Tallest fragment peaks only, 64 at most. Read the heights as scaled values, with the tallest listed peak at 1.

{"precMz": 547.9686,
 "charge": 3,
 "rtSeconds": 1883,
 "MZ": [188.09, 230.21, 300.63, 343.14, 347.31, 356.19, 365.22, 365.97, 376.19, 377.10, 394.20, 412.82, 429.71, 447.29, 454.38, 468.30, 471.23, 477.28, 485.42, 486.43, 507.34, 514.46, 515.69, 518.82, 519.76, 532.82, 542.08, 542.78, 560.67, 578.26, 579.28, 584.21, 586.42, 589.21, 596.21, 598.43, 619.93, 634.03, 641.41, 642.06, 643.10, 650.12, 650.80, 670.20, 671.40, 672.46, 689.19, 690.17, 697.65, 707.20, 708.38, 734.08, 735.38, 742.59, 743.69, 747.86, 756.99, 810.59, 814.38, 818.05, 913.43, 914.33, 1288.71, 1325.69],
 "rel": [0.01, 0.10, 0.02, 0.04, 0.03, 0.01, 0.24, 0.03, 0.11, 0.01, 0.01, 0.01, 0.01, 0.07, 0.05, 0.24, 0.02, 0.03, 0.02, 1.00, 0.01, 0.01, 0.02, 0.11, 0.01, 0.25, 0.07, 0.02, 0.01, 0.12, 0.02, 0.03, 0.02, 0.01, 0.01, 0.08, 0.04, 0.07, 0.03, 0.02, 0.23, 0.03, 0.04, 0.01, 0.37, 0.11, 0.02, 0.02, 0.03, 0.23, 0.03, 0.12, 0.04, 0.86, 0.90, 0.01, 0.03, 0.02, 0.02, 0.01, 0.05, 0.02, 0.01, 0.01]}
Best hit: unknown

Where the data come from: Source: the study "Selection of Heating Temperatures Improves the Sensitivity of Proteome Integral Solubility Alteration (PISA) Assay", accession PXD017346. The specimen is from Homo sapiens. Sample conditions: material: cell line lysate. Digested with trypsin. Acquired on Orbitrap Fusion with CID. Fragment tolerance: 0.5 m/z.